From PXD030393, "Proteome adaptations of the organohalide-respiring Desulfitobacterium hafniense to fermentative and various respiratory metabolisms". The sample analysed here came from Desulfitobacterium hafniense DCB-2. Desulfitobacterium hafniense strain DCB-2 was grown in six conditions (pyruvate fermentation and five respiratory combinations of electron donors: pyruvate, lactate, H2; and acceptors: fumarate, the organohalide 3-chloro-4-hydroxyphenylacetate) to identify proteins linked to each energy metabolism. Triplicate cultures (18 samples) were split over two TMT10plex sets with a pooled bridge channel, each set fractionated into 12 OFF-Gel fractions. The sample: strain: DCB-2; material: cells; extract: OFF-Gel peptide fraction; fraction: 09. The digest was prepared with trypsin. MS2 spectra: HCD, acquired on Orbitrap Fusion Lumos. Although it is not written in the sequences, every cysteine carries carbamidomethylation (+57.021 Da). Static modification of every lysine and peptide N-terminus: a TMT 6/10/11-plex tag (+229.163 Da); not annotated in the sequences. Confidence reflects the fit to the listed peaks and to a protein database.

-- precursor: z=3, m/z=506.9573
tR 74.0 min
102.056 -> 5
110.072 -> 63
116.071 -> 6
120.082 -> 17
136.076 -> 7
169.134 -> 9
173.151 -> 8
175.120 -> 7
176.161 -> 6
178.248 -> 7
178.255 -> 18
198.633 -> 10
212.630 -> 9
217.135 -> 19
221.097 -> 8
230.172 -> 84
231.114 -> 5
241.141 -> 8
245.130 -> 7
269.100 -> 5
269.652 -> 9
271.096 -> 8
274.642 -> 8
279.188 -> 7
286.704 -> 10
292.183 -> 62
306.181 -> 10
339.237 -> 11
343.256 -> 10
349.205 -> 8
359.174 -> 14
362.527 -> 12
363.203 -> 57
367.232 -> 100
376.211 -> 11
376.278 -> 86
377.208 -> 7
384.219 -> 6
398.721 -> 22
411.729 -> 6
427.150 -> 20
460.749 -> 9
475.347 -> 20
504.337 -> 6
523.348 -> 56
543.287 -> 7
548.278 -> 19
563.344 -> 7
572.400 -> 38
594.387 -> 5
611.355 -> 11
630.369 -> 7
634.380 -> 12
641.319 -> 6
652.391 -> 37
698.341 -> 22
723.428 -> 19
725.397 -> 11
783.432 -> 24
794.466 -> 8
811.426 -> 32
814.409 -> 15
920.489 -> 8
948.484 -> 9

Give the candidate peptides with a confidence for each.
{"HPFNAAEFK": "99%"}

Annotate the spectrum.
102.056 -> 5 [immonium E]
110.072 -> 63 [immonium H]
116.071 -> 6 [n/a]
120.082 -> 17 [immonium F]
136.076 -> 7 [n/a]
169.134 -> 9 [n/a]
173.151 -> 8 [n/a]
175.120 -> 7 [n/a]
176.161 -> 6 [n/a]
178.248 -> 7 [n/a]
178.255 -> 18 [n/a]
198.633 -> 10 [n/a]
212.630 -> 9 [n/a]
217.135 -> 19 [int. PF-CO]
221.097 -> 8 [n/a]
230.172 -> 84 [whole tag]
231.114 -> 5 [n/a]
241.141 -> 8 [n/a]
245.130 -> 7 [int. PF]
269.100 -> 5 [n/a]
269.652 -> 9 [n/a]
271.096 -> 8 [n/a]
274.642 -> 8 [n/a]
279.188 -> 7 [n/a]
286.704 -> 10 [n/a]
292.183 -> 62 [n/a]
306.181 -> 10 [b3 2+]
339.237 -> 11 [a1]
343.256 -> 10 [n/a]
349.205 -> 8 [n/a]
359.174 -> 14 [int. PFN]
362.527 -> 12 [n/a]
363.203 -> 57 [b4 2+]
367.232 -> 100 [b1]
376.211 -> 11 [n/a]
376.278 -> 86 [y1]
377.208 -> 7 [n/a]
384.219 -> 6 [n/a]
398.721 -> 22 [b5 2+]
411.729 -> 6 [n/a]
427.150 -> 20 [n/a]
460.749 -> 9 [n/a]
475.347 -> 20 [n/a]
504.337 -> 6 [n/a]
523.348 -> 56 [y2]
543.287 -> 7 [n/a]
548.278 -> 19 [n/a]
563.344 -> 7 [n/a]
572.400 -> 38 [n/a]
594.387 -> 5 [n/a]
611.355 -> 11 [b3]
630.369 -> 7 [n/a]
634.380 -> 12 [y3-H2O]
641.319 -> 6 [n/a]
652.391 -> 37 [y3]
698.341 -> 22 [n/a]
723.428 -> 19 [y4]
725.397 -> 11 [b4]
783.432 -> 24 [n/a]
794.466 -> 8 [y5]
811.426 -> 32 [n/a]
814.409 -> 15 [n/a]
920.489 -> 8 [n/a]
948.484 -> 9 [n/a]

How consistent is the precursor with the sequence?
Calc. m/z 506.9538, error +6.9 ppm.

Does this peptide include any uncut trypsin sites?
No missed sites.